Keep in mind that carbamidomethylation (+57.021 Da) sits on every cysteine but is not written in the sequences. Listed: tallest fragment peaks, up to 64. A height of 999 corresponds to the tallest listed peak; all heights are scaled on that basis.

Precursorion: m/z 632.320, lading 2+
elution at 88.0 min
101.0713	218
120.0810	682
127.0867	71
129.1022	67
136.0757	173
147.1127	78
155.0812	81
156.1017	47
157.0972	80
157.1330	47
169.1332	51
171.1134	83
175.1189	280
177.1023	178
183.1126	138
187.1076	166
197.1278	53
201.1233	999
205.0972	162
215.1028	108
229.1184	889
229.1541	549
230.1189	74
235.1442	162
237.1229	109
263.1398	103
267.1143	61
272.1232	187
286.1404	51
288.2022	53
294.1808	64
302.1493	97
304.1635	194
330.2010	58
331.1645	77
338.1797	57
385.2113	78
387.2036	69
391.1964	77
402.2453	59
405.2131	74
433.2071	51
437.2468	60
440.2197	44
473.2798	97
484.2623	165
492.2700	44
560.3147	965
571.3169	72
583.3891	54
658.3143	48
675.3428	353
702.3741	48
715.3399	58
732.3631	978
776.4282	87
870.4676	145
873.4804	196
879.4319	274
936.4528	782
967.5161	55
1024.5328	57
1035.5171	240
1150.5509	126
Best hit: DIDDLQQFAAK 60%
Annotation: 101.0713 [imm. Q] | 120.0810 [imm. F] | 129.1022 [y1-H2O] | 147.1127 [y1] | 201.1233 [a2] | 229.1184 [b2] | 338.1797 [y6-NH3++] | 675.3428 [y6-NH3] | 1035.5171 [y9]

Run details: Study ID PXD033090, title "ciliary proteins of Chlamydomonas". Sampled organism(s): Chlamydomonas reinhardtii. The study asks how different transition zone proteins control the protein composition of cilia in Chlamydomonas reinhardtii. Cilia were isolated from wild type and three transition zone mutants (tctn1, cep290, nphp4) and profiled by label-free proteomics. Cilia isolated by pH shock deciliation and sucrose gradient; RIPA lysis, acetone precipitation, reduction/alkylation, trypsin digestion in SDC; nano-LC C18 (EASY-nLC1200) on Q Exactive HF-X, DDA top 20 HCD; label-free quantification. Sample details: strain: 21gr (CC-1690, mt+); genotype: wild type; material: cilia. Digestion was done with trypsin. Ions fragmented via HCD.